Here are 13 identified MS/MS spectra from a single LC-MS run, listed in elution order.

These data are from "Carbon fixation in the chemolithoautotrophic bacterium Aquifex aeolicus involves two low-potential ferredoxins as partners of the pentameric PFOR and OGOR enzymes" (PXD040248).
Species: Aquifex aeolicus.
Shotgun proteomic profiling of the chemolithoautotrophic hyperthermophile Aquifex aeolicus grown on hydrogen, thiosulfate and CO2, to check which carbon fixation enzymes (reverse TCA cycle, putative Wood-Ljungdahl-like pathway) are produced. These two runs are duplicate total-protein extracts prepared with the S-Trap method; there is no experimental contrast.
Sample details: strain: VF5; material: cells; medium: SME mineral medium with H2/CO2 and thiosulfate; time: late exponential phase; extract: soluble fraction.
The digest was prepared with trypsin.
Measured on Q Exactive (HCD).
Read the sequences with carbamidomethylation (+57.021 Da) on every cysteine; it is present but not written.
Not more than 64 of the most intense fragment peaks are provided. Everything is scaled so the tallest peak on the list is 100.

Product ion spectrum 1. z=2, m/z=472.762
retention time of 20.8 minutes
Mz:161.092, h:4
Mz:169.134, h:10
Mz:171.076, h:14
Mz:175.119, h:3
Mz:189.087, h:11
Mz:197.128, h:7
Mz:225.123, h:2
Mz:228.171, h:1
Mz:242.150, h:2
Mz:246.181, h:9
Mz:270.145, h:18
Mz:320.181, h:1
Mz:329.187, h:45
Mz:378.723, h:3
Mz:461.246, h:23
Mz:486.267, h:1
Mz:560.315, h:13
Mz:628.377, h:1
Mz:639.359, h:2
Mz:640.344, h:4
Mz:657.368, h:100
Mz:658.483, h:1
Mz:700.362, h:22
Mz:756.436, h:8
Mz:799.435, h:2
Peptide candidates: {"STVPVGTQR": "99%"}
Interpreted peaks:
ion	m/z
y1	175.119
y4	461.246
y5	560.315
y6	657.368
y6++	329.187
y7	756.436
y7++	378.723
b2	189.087
y6-H2O	639.359
y6-NH3	640.344
y6-H2O++	320.181
b2-H2O	171.076
b3-H2O	270.145
a2	161.092
internal VP-CO	169.134
internal VP	197.128

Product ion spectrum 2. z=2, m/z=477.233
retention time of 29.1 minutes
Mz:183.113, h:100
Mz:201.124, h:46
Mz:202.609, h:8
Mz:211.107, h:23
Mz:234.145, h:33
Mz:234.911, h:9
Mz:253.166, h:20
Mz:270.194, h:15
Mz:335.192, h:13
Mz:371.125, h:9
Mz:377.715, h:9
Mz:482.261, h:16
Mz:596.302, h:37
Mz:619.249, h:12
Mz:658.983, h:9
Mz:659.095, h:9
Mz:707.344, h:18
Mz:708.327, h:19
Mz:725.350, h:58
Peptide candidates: {"EVENFTSK": "99%"}
Interpreted peaks:
ion	m/z
y2	234.145
y3	335.192
y4	482.261
y5	596.302
y6	725.350
b2-H2O	211.107
a2	201.124

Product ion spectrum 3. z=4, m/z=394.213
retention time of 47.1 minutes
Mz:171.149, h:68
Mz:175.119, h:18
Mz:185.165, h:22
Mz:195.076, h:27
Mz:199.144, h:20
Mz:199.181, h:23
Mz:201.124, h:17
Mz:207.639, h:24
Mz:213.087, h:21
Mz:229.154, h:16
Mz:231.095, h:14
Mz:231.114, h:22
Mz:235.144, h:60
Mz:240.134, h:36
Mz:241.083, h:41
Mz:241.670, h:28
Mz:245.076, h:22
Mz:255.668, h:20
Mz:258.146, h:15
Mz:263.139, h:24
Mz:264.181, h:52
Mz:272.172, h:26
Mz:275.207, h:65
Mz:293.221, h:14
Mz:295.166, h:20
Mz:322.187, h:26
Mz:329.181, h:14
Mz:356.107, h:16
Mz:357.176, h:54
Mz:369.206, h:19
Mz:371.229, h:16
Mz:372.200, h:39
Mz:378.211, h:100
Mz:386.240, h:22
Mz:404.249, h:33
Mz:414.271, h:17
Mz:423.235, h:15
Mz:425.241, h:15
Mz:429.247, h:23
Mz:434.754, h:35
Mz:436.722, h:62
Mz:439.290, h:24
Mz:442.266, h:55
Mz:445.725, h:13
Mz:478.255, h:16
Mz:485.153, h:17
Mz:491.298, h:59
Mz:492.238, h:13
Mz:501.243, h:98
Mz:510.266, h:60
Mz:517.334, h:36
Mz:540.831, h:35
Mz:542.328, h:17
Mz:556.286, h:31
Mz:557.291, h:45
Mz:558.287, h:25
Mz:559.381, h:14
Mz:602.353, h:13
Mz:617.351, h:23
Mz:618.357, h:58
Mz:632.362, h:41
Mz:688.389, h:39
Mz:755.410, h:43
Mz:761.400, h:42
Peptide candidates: {"LKEALEEEDLEKK": "99%"}
Interpreted peaks:
ion	m/z
y2	275.207
y3	404.249
y4	517.334
y5	632.362
y6	761.400
y7++	445.725
b3	371.229
b4	442.266
y3-H2O	386.240
y6-H2O++	372.200
y7-H2O++	436.722
y8-H2O++	501.243
b4-NH3	425.241
a4	414.271
internal KEA	329.181

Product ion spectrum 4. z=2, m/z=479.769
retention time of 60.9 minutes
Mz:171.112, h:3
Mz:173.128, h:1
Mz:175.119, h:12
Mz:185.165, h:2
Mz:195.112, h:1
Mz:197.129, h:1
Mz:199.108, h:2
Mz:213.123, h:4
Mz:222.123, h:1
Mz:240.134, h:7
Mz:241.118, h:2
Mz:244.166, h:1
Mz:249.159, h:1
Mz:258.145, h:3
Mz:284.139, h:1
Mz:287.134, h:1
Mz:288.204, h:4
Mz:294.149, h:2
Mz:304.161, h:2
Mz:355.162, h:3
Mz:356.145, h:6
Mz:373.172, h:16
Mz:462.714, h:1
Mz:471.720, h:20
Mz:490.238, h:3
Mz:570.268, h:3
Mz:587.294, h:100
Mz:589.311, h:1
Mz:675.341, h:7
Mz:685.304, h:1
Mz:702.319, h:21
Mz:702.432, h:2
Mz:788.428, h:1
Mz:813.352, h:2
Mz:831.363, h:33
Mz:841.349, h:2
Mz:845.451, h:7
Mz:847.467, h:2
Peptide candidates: {"IGISNADIR": "90%"}
Interpreted peaks:
ion	m/z
y1	175.119
y2	288.204
y6	675.341
y7	788.428
y8	845.451
b2	171.112

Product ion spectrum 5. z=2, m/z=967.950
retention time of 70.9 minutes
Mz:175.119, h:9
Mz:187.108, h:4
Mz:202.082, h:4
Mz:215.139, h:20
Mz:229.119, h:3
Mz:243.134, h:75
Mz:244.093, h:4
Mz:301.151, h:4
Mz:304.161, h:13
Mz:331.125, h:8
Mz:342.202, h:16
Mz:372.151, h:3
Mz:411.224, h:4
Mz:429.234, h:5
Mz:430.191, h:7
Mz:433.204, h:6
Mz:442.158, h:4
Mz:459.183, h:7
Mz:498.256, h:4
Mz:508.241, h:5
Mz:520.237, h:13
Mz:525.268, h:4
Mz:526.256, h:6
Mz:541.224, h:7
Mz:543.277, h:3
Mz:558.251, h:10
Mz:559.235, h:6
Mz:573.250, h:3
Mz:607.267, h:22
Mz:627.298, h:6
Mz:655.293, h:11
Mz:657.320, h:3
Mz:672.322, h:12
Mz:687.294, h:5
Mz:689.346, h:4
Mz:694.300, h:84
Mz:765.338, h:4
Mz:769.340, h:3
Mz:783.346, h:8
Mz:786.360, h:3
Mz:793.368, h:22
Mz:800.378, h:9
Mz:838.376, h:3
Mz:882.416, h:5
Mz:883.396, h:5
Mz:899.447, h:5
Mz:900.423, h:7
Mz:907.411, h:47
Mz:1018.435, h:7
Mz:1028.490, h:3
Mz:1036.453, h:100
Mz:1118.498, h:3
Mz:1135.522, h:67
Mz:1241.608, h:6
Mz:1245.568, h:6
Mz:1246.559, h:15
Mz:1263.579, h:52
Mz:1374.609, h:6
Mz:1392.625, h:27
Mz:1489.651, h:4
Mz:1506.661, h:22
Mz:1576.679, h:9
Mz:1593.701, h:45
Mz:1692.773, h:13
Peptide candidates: {"IEVSNEQVENVSSSEER": "99%"}
Interpreted peaks:
ion	m/z
y1	175.119
y2	304.161
y3	433.204
y4	520.237
y5	607.267
y6	694.300
y7	793.368
y8	907.411
y9	1036.453
y10	1135.522
y11	1263.579
y12	1392.625
y13	1506.661
y14	1593.701
y15	1692.773
b2	243.134
b3	342.202
b4	429.234
b5	543.277
b6	672.322
b7	800.378
b8	899.447
b9	1028.490
b11	1241.608
y9-H2O	1018.435
y10-NH3	1118.498
y11-H2O	1245.568
y11-NH3	1246.559
y12-H2O	1374.609
y13-NH3	1489.651
y14-NH3	1576.679
y15-NH3++	838.376
b4-H2O	411.224
b5-H2O	525.268
b5-NH3	526.256
b6-NH3	655.293
b7-NH3	783.346
b8-NH3	882.416
a2	215.139
internal VS	187.108
internal SN	202.082
internal EV	229.119
internal NE	244.093
internal VSN	301.151
internal SNE	331.125
internal NEQ	372.151
internal EVSN	430.191
internal SNEQ	459.183

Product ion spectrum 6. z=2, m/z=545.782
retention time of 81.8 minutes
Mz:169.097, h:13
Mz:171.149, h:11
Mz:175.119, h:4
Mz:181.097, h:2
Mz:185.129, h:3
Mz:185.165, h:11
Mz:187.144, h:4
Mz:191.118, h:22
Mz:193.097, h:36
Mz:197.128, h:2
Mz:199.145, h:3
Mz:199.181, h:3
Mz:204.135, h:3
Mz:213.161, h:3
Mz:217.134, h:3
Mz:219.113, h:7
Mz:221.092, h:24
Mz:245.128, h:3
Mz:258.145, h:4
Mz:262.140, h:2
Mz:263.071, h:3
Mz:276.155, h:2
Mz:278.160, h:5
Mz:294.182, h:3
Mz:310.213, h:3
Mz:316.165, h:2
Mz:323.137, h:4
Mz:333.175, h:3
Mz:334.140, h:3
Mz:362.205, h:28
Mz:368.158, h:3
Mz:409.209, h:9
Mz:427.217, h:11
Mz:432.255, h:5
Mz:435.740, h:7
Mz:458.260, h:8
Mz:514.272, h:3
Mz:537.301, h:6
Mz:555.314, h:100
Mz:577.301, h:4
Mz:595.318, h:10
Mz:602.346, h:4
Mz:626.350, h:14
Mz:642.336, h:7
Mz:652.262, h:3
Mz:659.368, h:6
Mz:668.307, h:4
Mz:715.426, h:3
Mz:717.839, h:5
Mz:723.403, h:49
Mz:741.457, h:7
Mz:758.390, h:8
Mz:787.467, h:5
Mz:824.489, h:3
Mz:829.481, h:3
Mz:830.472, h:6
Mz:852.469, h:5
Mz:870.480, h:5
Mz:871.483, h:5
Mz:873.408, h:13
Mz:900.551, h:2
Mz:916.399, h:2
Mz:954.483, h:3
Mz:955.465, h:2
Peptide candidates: {"GYFPAPPVDK": "99%"}
Interpreted peaks:
ion	m/z
y2	262.140
y4	458.260
y5	555.314
y5++	278.160
y6	626.350
y7	723.403
y7++	362.205
y8	870.480
y8++	435.740
b2	221.092
b3	368.158
y5-H2O	537.301
y8-H2O	852.469
a2	193.097
internal PA	169.097
internal PV	197.128
internal FP-CO	217.134
internal FP	245.128
internal PPV	294.182
internal FPA	316.165
internal PPVD	409.209
internal PAPPVD	577.301
y8 M+1	871.483

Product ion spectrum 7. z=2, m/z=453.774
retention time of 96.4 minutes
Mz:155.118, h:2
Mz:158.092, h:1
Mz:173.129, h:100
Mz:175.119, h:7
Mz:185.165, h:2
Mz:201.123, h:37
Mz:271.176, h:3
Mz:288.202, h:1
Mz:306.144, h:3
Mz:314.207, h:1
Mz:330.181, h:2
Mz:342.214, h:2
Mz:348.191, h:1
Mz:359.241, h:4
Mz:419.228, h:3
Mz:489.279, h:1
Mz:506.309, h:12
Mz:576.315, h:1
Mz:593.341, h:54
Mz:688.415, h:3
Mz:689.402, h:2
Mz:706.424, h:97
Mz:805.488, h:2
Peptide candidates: {"TVISFALR": "99%"}
Interpreted peaks:
ion	m/z
y1	175.119
y2	288.202
y3	359.241
y4	506.309
y5	593.341
y6	706.424
y7	805.488
b2	201.123
b3	314.207
y1-NH3	158.092
y2-NH3	271.176
y3-NH3	342.214
y4-NH3	489.279
y5-NH3	576.315
y6-H2O	688.415
y6-NH3	689.402
a2	173.129
internal SFA	306.144
internal ISF-H2O	330.181
internal ISF	348.191
internal ISFA	419.228

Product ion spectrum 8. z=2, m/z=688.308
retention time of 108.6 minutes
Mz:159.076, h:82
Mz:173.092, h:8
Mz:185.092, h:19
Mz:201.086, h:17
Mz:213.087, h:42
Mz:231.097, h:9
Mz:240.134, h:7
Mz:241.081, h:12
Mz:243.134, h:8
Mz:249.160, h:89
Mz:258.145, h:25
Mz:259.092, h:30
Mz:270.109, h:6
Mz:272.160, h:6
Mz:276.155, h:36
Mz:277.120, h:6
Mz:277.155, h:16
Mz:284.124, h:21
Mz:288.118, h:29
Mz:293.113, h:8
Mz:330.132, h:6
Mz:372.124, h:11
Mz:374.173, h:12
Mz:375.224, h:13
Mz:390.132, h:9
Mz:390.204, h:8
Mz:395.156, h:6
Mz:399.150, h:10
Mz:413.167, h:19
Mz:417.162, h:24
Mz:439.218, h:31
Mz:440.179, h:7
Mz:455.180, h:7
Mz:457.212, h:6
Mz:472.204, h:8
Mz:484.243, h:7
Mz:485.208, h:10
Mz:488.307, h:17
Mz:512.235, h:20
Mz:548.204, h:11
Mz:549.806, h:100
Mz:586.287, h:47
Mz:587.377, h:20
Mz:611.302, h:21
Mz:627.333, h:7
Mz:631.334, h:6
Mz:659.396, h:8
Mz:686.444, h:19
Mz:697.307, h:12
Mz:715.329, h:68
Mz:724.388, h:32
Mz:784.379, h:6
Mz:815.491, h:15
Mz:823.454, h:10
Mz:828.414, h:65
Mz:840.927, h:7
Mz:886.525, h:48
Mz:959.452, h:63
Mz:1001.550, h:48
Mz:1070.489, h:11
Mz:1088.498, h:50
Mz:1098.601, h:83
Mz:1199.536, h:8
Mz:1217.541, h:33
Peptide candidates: {"SAEEMIEFYEK": "99%"}
Interpreted peaks:
ion	m/z
y2	276.155
y3	439.218
y4	586.287
y5	715.329
y6	828.414
y7	959.452
y8	1088.498
y9	1217.541
b2	159.076
b3	288.118
b4	417.162
b5	548.204
y2-H2O	258.145
y8-H2O	1070.489
y9-H2O	1199.536
b3-H2O	270.109
b4-H2O	399.150
internal AE-CO	173.092
internal AE	201.086
internal EE-CO	231.097
internal EE-H2O	241.081
internal IE	243.134
internal EE	259.092
internal EF	277.120
internal YE	293.113
internal AEE	330.132
internal EEM-H2O	372.124
internal EMI	374.173
internal EEM	390.132
internal IEF	390.204
internal EFY	440.179
Likely co-fragmented peptide: LYPDAEVVLVEK, 2+, precursor 687.88. Ions: b2 277.155, y3 375.224, y4 488.307, y5 587.377, y6 686.444, y7 815.491, y8 886.525, y9 1001.550, y10 1098.601

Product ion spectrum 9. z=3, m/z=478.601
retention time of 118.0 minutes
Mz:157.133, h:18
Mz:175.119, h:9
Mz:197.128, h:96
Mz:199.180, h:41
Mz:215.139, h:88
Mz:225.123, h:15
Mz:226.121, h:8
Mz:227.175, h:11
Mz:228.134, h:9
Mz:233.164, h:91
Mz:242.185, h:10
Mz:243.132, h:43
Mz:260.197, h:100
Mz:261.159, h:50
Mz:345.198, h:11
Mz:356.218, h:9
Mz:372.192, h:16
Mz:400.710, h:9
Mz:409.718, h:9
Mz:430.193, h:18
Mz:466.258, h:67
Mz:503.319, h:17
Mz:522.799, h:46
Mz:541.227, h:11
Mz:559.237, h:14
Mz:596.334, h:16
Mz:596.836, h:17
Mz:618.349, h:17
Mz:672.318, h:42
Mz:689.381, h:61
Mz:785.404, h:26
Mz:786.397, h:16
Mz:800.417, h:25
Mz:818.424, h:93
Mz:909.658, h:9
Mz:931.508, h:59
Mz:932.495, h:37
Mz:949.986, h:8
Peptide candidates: {"ELFLLEADKDLK": "99%"}
Interpreted peaks:
ion	m/z
y2	260.197
y4	503.319
y5	618.349
y6	689.381
y6++	345.198
y7	818.424
y7++	409.718
y8	931.508
y8++	466.258
y9++	522.799
y10++	596.334
b2	243.132
y2-H2O	242.185
y7-H2O	800.417
y7-H2O++	400.710
b2-H2O	225.123
b3-H2O	372.192
a2	215.139
internal LL-CO	199.180
internal LL	227.175
internal LF-CO	233.164
internal LF	261.159
internal LLE	356.218
internal ADKD	430.193
y10++ M+1	596.836

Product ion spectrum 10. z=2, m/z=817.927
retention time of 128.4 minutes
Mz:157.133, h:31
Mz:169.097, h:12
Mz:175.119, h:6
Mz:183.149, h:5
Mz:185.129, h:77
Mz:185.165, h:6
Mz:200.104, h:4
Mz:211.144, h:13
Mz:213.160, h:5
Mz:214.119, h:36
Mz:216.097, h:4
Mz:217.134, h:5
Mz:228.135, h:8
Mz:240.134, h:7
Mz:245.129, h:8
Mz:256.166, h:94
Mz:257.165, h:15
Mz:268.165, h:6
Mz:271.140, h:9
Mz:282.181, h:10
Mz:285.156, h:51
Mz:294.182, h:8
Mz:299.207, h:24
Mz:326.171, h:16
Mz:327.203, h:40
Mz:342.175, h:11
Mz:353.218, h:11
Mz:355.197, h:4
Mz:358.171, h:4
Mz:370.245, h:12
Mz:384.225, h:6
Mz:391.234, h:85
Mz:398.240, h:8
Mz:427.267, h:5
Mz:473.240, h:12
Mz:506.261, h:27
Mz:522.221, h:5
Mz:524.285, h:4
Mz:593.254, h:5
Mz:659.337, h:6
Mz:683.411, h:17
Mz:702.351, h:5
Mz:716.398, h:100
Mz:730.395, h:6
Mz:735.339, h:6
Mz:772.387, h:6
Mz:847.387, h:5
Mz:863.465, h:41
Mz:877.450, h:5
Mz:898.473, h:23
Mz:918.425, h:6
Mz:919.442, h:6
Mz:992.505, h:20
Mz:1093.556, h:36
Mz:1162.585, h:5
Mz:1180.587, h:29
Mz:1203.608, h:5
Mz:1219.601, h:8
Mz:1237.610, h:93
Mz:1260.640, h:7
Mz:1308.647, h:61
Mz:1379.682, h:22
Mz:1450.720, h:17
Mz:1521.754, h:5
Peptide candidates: {"IAAAAGSTEFPIDPFK": "99%"}
Interpreted peaks:
ion	m/z
y2	294.182
y3	391.234
y4	506.261
y6	716.398
y7	863.465
y8	992.505
y9	1093.556
y10	1180.587
y11	1237.610
y12	1308.647
y13	1379.682
y14	1450.720
y15	1521.754
b2	185.129
b3	256.166
b4	327.203
b5	398.240
b9	772.387
y10-H2O	1162.585
y11-H2O	1219.601
b7-H2O	524.285
a2	157.133
a4	299.207
a5	370.245
internal PI-CO	183.149
internal AAG	200.104
internal PI	211.144
internal AAA	214.119
internal AGS	216.097
internal FP-CO	217.134
internal FP	245.129
internal AAAG	271.140
internal AAAA	285.156
internal PID	326.171
internal FPID	473.240

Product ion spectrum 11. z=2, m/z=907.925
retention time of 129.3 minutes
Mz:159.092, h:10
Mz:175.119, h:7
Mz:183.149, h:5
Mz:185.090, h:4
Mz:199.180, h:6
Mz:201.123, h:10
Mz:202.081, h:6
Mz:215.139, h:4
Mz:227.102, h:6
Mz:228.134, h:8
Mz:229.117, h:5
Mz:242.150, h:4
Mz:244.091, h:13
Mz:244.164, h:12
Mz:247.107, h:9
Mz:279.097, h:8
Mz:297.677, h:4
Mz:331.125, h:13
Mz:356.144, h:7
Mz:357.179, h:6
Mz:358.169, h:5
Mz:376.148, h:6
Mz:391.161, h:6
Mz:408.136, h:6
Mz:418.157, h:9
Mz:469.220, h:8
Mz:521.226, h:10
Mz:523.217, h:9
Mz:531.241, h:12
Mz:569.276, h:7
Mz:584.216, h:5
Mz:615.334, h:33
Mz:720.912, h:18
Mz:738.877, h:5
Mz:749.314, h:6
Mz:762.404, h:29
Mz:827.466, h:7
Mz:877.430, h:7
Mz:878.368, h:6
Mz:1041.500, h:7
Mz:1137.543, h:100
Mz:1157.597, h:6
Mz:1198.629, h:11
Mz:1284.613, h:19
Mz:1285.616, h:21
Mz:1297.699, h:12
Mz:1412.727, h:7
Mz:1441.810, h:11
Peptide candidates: {"LSSNEFPYDFPEEIK": "90%"}
Interpreted peaks:
ion	m/z
y5	615.334
y6	762.404
y7	877.430
y9	1137.543
y9++	569.276
y10	1284.613
b2	201.123
b5	531.241
internal SN	202.081
internal PE	227.102
internal NE	244.091
internal YD	279.097
internal SNE	331.125
internal PEE	356.144
internal PYD	376.148
internal NEF	391.161
internal SSNE	418.157
internal FPYD	523.217
internal PYDFPE	749.314
y10 M+1	1285.616

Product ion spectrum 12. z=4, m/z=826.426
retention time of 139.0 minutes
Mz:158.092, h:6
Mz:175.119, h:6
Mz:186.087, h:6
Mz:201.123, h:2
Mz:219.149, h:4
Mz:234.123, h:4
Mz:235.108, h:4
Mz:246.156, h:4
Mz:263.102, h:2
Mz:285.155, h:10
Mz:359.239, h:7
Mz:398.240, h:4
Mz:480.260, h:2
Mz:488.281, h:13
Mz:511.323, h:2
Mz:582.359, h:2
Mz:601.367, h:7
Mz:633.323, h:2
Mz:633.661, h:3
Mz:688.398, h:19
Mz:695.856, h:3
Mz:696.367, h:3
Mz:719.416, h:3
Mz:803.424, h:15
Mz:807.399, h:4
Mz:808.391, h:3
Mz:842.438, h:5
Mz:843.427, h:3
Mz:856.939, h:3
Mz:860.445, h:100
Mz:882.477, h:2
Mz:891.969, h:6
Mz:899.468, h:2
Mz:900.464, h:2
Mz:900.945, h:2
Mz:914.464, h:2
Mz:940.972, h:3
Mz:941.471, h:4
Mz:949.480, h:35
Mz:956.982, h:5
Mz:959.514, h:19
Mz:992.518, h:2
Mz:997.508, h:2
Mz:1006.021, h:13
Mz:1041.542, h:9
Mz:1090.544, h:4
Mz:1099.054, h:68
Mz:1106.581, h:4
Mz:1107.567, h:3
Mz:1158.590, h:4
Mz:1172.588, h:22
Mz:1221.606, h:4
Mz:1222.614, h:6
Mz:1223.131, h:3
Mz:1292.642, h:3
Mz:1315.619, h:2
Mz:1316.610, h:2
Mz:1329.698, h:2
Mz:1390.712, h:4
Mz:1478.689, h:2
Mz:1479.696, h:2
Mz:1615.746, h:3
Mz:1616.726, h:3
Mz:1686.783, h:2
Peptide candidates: {"NAVILAHYYQRPEVQDIADFVGDSLELAR": "99%"}
Interpreted peaks:
ion	m/z
y1	175.119
y2	246.156
y3	359.239
y4	488.281
y5	601.367
y6	688.398
y7	803.424
y8	860.445
y9	959.514
y9++	480.260
y10	1106.581
y11	1221.606
y12	1292.642
b2	186.087
b3	285.155
b4	398.240
b5	511.323
b6	582.359
b7	719.416
b8	882.477
b11	1329.698
b15++	891.969
b16++	949.480
b16+++	633.323
b17++	1006.021
b18++	1041.542
b19++	1099.054
b20++	1172.588
y8-H2O	842.438
y8-NH3	843.427
b16-NH3++	940.972
b17-NH3++	997.508
b19-NH3++	1090.544
a2	158.092
internal SL	201.123
internal DF-CO	235.108
internal DF	263.102
b16+++ M+1	633.661
b16-NH3++ M+1	941.471
y11 M+1	1222.614

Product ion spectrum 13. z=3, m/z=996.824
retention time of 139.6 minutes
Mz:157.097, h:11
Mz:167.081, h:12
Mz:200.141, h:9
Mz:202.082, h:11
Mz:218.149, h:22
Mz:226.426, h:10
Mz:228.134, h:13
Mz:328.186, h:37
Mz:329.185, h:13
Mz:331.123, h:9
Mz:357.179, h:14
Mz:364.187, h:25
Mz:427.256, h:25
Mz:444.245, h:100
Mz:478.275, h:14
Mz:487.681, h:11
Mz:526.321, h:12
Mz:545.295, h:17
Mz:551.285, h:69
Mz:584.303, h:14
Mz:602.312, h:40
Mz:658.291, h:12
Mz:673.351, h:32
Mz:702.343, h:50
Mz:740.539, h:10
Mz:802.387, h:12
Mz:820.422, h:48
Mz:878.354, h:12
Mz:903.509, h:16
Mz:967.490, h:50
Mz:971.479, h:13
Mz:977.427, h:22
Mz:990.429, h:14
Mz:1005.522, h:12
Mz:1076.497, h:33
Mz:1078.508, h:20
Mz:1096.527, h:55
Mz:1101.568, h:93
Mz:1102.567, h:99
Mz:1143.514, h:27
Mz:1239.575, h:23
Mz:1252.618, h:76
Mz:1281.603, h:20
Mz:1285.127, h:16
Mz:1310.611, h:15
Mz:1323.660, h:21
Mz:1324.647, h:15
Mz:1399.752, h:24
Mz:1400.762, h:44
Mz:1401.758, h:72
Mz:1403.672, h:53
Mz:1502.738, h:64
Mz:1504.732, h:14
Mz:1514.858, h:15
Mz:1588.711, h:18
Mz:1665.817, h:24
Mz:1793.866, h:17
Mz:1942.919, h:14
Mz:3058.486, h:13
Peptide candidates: {"VDLVVFRENTDDVYAGVEFFAGTPEAK": "99%"}
Interpreted peaks:
ion	m/z
y2	218.149
y4	444.245
y5	545.295
y6	602.312
y7	673.351
y8	820.422
y9	967.490
y10	1096.527
y12	1252.618
y13	1323.660
y23++	1281.603
b3	328.186
b4	427.256
b5	526.321
b12	1403.672
b12++	702.343
b13	1502.738
b14	1665.817
b16	1793.866
y2-H2O	200.141
y3-H2O	329.185
y6-H2O	584.303
y10-H2O	1078.508
b19-NH3++	1076.497
internal GV	157.097
internal AGV	228.134
internal NTD	331.123
internal AGVE	357.179